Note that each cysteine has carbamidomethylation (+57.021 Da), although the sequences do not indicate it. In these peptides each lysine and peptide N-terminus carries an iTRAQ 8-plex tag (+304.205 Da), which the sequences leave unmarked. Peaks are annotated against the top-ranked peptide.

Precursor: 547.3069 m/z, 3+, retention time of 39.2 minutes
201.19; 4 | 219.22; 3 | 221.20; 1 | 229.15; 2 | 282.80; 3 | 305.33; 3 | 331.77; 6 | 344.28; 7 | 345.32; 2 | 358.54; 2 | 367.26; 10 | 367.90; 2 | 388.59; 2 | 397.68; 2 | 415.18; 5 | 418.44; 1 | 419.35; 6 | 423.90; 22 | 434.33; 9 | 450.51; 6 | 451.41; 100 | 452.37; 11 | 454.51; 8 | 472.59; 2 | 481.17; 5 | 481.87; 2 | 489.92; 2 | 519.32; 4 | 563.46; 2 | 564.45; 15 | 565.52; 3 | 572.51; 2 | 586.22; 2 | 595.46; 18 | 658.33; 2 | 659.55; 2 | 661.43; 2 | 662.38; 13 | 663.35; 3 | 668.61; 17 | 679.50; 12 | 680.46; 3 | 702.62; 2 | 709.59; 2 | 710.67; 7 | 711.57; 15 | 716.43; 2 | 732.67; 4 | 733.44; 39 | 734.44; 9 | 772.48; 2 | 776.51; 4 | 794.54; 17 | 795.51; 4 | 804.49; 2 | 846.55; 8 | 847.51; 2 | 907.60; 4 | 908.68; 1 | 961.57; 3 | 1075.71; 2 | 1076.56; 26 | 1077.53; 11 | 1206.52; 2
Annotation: y1 (451.41), y2 (564.45), y2²⁺ (282.80), y3 (679.50), y4 (794.54), y5 (907.60), y5²⁺ (454.51), y6²⁺ (489.92), b1 (419.35), b3 (662.38), b4 (733.44), b4²⁺ (367.26), b5 (846.55), b5²⁺ (423.90), b6 (961.57), b7 (1076.56), b8²⁺ (595.46), y1-NH3 (434.33), y3-H2O (661.43), y4-H2O (776.51), b4-NH3 (716.43), y1 iso1 (452.37), y2 iso1 (565.52), b3 iso1 (663.35), y3 iso1 (680.46), b4 iso1 (734.44), y4 iso1 (795.51), b5 iso1 (847.51), y5 iso1 (908.68), b7 iso1 (1077.53)
Candidates:
#1 NNEALDDLK (99%)
Formula: C56[13C]14H118N18[15N]2O24 | Theoretical neutral mass: 1638.9038 Da | Error: -3.0 ppm | Share of listed intensity explained: 75% | Source protein: Endoplasmic reticulum junction formation protein lunapark (Lnpk, A6HMC2) | Precursor neutral mass: 1638.899 Da | Stretches of unproven order: N2-E3

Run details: Sample source (organism): Rattus rattus. Conditions of this sample: material: INS-1E insulinoma cells; strain: INS-1E. Cleaved with trypsin. Fragmentation: CID; instrument: LTQ Orbitrap Velos. The fragment scans are low resolution (about ±0.5 m/z).